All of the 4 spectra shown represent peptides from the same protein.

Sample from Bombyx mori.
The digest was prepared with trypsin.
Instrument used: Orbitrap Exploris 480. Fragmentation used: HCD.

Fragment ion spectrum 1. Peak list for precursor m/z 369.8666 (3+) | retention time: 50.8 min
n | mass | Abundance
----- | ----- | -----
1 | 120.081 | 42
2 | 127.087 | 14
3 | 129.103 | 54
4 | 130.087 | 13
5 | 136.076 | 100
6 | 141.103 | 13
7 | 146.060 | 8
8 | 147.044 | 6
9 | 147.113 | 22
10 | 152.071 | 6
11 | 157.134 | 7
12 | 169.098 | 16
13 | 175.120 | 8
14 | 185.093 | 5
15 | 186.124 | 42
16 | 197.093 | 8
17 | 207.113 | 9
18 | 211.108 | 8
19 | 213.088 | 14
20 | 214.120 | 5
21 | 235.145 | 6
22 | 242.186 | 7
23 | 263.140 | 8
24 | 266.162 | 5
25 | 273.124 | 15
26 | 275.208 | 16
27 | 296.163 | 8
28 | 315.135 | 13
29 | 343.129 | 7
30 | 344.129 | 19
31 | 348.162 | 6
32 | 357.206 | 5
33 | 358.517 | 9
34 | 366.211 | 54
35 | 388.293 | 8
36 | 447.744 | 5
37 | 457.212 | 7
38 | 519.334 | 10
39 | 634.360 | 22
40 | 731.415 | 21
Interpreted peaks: 147.113 (y(1) +K), 275.208 (y(2) +K), 388.293 (y(3) +L), 519.334 (y(4) +M), 634.360 (y(5) +D), 731.415 (y(6) +P), 366.211 (y(6)^2), 447.744 (y(7)^2 +Y), 214.120 (b(2) +NV), 129.103 (y(1)-H2O), 130.087 (y(1)-NH3), 357.206 (y(6)-H2O^2), 197.093 (b(2)-NH3), 457.212 (b(4)-NH3), 186.124 (a(2)), 185.093 (int. PD-CO), 213.088 (int. PD), 235.145 (int. VY-CO), 242.186 (int. LK), 263.140 (int. VY), 344.129 (int. PDM), 136.076 (Imm-Y)
Possible identities:
1) NVYPDMLKK | confident, 99%

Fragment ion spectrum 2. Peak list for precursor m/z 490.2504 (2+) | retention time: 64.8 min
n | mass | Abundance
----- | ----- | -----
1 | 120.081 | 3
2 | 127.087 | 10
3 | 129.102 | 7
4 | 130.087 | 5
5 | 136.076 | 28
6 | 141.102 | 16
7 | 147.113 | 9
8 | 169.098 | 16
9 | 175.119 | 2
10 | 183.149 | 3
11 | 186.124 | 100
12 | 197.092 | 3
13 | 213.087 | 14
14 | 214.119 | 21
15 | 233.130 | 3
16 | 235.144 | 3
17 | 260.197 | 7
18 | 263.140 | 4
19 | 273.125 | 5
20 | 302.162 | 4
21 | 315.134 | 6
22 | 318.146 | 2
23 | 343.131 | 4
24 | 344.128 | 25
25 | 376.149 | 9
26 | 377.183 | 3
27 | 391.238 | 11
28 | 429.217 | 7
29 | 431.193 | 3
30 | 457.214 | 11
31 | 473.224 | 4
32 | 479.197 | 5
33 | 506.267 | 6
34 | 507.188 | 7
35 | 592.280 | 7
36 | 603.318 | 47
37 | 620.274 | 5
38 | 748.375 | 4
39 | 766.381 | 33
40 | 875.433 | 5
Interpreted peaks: 147.113 (y(1) +K), 260.197 (y(2) +L), 391.238 (y(3) +M), 506.267 (y(4) +D), 603.318 (y(5) +P), 302.162 (y(5)^2), 766.381 (y(6) +Y), 214.119 (b(2) +NV), 377.183 (b(3) +Y), 129.102 (y(1)-H2O), 130.087 (y(1)-NH3), 748.375 (y(6)-H2O), 197.092 (b(2)-NH3), 457.214 (b(4)-NH3), 186.124 (a(2)), 213.087 (int. PD), 235.144 (int. VY-CO), 263.140 (int. VY), 344.128 (int. PDM), 376.149 (int. YPD), 507.188 (int. YPDM), 136.076 (Imm-Y)
Possible identities:
1) NVYPDMLK | confident, 99%

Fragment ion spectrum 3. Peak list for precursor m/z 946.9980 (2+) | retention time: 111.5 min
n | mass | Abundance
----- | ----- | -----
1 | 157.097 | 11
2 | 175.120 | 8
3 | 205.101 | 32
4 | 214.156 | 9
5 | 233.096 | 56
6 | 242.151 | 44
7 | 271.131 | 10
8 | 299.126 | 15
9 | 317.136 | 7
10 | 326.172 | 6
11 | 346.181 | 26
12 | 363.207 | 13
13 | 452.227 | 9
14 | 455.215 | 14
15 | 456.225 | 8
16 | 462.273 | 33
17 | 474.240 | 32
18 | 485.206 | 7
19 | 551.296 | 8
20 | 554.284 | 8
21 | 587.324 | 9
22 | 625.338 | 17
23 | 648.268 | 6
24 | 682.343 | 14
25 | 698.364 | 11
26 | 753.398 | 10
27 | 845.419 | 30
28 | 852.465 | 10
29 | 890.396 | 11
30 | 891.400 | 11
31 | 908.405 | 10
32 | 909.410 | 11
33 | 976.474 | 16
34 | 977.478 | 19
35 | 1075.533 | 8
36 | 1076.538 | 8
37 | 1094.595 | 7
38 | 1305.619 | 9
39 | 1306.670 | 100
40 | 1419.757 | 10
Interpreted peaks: 462.273 (y(4)), 625.338 (y(5) +Y), 753.398 (y(6) +Q), 852.465 (y(7) +V), 1094.595 (y(9) +LE), 1306.670 (y(11) +PD), 1419.757 (y(12) +I), 233.096 (b(2) +TM), 346.181 (b(3) +L), 474.240 (b(4) +Q), 587.324 (b(5) +I), 456.225 (b(4)-H2O), 205.101 (a(2)), 214.156 (int. LQ-CO), 242.151 (int. LQ), 326.172 (int. IPD), 455.215 (int. PDLE), 554.284 (int. PDLEV), 682.343 (int. PDLEVQ)
Possible identities:
1) TMLQIPDLEVQYPAFK | confident, 99%

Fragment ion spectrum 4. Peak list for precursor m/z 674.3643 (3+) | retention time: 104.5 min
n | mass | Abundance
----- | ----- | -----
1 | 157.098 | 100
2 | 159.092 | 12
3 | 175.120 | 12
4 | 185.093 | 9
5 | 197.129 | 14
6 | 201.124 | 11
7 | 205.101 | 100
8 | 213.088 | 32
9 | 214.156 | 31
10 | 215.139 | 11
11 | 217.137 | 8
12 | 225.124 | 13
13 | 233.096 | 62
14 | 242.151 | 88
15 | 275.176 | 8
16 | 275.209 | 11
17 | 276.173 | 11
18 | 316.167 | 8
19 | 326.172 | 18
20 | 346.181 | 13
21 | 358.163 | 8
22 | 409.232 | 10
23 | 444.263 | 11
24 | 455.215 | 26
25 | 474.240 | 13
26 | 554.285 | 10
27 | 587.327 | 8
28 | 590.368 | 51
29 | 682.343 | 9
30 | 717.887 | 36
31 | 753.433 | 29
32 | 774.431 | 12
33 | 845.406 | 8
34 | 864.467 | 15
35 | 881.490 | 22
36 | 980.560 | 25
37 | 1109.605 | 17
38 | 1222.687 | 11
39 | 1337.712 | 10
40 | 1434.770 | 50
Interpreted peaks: 275.209 (y(2) +KK), 590.368 (y(5) +PAF), 753.433 (y(6) +Y), 881.490 (y(7) +Q), 980.560 (y(8) +V), 1109.605 (y(9) +E), 1222.687 (y(10) +L), 1337.712 (y(11) +D), 1434.770 (y(12) +P), 717.887 (y(12)^2), 774.431 (y(13)^2 +I), 233.096 (b(2) +TM), 346.181 (b(3) +L), 474.240 (b(4) +Q), 587.327 (b(5) +I), 864.467 (y(7)-NH3), 205.101 (a(2)), 185.093 (int. PD-CO), 213.088 (int. PD), 214.156 (int. LQ-CO), 242.151 (int. LQ), 276.173 (int. FK), 316.167 (int. PAF), 326.172 (int. IPD), 358.163 (int. DLE), 444.263 (int. PAFK), 455.215 (int. PDLE), 554.285 (int. PDLEV), 682.343 (int. PDLEVQ)
Possible identities:
1) TMLQIPDLEVQYPAFKK | confident, 99%

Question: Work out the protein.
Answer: glutathione transferase (692631, Q7Z1E3).

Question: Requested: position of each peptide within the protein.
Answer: NVYPDMLK (124-131), NVYPDMLKK (124-132), TMLQIPDLEVQYPAFK (165-180), TMLQIPDLEVQYPAFKK (165-181).

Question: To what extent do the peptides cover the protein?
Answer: 13% coverage, from 26 of 206 residues.